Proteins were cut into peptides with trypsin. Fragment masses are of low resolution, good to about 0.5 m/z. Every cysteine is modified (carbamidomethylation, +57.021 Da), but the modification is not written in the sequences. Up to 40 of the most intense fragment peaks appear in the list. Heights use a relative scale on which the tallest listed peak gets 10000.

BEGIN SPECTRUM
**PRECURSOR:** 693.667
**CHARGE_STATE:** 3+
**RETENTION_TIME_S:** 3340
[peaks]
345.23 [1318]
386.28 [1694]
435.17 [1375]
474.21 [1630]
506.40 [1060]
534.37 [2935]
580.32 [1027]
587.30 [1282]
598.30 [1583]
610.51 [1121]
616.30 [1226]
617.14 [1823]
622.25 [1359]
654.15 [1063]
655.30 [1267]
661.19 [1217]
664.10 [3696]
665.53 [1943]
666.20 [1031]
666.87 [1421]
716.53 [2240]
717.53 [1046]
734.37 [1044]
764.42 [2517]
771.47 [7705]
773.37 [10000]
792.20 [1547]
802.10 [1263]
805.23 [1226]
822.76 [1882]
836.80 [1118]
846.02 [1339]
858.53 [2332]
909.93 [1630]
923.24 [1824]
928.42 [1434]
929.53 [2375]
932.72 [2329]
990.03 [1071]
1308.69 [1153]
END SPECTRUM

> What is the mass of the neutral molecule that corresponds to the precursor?
(m/z − 1.00728) × 3 = 2077.979 Da.

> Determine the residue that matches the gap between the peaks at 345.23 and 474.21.
Gap 128.98: glutamate (E), residue mass 129.04.

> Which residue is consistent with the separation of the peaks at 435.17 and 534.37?
The separation is 99.20, consistent with valine (V) at residue mass 99.07.

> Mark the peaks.
345.23 y3, 474.21 y4, 587.30 y5, 771.47 y7, 386.28 y7^2+, 773.37 y14^2+, 822.76 y15^2+, 923.24 y17^2+, 435.17 b4, 534.37 b5, 734.37 b7, 1308.69 b12, 764.42 y14-18^2+, 858.53 y8 or y16^2+

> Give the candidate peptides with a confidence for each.
AYEAVSIEQDDSPSLELGR, confident

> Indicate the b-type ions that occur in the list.
b4, b5, b7 and b12.

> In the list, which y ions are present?
y3, y4, y5, y7, y14, y15 and y17.

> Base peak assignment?
The ion y14^2+ gives the peak at m/z 773.37; it corresponds to the last 14 residues (SIEQDDSPSLELGR), charge 2+.

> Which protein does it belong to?
Leucine-rich repeat transmembrane neuronal protein 4 (Lrrtm4, Q80XG9, Mus musculus), residues 549 to 567; number of other genes with the same peptide: 1.